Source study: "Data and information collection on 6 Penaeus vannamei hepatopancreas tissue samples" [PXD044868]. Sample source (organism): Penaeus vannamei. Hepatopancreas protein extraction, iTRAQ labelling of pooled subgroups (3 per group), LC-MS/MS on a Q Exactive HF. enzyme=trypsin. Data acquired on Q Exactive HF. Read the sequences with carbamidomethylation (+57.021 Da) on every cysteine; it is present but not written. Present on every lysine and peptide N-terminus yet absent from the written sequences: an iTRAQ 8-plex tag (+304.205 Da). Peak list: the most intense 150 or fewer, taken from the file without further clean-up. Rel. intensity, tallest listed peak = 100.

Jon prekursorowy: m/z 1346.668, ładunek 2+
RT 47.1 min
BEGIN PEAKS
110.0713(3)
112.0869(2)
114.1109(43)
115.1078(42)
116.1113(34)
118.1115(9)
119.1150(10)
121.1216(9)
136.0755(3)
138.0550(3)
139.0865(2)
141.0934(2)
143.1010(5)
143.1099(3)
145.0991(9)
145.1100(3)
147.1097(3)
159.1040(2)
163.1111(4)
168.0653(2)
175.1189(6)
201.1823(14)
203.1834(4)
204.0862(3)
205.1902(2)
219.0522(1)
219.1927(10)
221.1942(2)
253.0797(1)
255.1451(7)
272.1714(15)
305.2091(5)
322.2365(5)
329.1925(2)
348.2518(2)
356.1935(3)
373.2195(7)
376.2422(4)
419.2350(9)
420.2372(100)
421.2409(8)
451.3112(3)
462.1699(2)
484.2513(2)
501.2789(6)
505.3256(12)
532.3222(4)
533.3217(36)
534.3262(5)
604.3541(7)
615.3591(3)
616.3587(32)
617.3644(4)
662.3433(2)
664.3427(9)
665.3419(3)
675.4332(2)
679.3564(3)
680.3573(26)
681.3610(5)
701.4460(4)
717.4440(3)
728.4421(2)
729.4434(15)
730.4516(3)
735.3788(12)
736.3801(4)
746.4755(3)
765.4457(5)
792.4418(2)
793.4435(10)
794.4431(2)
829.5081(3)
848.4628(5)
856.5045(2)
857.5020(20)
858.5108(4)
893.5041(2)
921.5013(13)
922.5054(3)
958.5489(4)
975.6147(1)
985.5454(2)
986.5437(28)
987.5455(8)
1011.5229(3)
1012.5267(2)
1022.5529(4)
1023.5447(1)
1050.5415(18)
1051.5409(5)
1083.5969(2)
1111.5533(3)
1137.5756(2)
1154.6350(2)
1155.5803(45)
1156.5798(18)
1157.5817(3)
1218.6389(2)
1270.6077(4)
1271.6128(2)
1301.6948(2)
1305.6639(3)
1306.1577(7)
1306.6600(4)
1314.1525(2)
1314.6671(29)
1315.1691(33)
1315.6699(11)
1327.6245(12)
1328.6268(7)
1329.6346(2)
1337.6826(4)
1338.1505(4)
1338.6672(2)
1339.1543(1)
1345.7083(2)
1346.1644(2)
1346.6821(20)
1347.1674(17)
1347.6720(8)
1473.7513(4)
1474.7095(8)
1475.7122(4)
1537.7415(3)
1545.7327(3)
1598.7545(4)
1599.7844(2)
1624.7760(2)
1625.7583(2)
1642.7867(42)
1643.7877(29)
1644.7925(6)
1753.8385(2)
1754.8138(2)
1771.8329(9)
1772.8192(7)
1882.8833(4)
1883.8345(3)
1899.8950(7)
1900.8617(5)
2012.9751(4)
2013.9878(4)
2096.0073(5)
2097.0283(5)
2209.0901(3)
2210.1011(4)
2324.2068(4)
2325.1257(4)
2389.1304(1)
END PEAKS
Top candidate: DIM[Oxidation]IQEPAFGDGSYIAYQTPR (0.99)
Chemical formula: C113[13C]7H182N29[15N]O38S
Matched intensity: 78%
Bonds covered: 19 of 20
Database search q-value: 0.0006
Protein match: Putative basement membrane-specific heparan sulfate proteoglycan core protein isoform X11 (C7M84_005268, A0A3R7SUV3)
Protein positions: 2003-2023
Organism: Penaeus vannamei
Order not fixed by the main ion series: G12-S13
Peaks accounted for: 175.1189: y1, 272.1714: y2, 373.2195: y3, 501.2789: y4, 664.3427: y5, 735.3788: y6, 848.4628: y7, 1011.5229: y8, 1155.5803: y10, 1270.6077: y11, 1327.6245: y12, 1474.7095: y13, 1545.7327: y14, 1642.7867: y15, 1771.8329: y16, 1899.8950: y17, 2012.9751: y18, 420.2372: b1, 533.3217: b2, 680.3573: b3, 793.4435: b4, 921.5013: b5, 1050.5415: b6, 1218.6389: b8, 1537.7415: b11, 255.1451: y2-17, 356.1935: y3-17, 484.2513: y4-17, 1137.5756: y10-18, 1624.7760: y15-18, 1625.7583: y15-17, 1754.8138: y16-17, 2096.0073: y19-64, 2209.0901: y20-64, 616.3587: b3-64, 662.3433: b3-18, 729.4434: b4-64, 857.5020: b5-64, 986.5437: b6-64, 1083.5969: b7-64, 1154.6350: b8-64, 1473.7513: b11-64, 505.3256: a2, 765.4457: a4, 893.5041: a5, 1022.5529: a6, 1314.6671: precursor-64^2, 1338.1505: precursor-17^2, 112.0869: immonium R-17, 136.0755: immonium Y, 114.1109: tag reporter, 115.1078: tag reporter, 116.1113: tag reporter, 118.1115: tag reporter, 119.1150: tag reporter, 121.1216: tag reporter, 421.2409: b1 M+1, 534.3262: b2 M+1, 617.3644: b3-64 M+1, 665.3419: y5 M+1, 681.3610: b3 M+1, 730.4516: b4-64 M+1, 736.3801: y6 M+1, 794.4431: b4 M+1, 858.5108: b5-64 M+1, 922.5054: b5 M+1, 987.5455: b6-64 M+1, 1012.5267: y8 M+1, 1051.5409: b6 M+1, 1156.5798: y10 M+1, 1157.5817: y10 M+2, 1271.6128: y11 M+1, 1315.1691: precursor-64^2 M+1, 1315.6699: precursor-64^2 M+2, 1328.6268: y12 M+1, 1329.6346: y12 M+2, 1475.7122: y13 M+1, 1643.7877: y15 M+1, 1644.7925: y15 M+2, 2013.9878: y18 M+1, 2097.0283: y19-64 M+1, 2210.1011: y20-64 M+1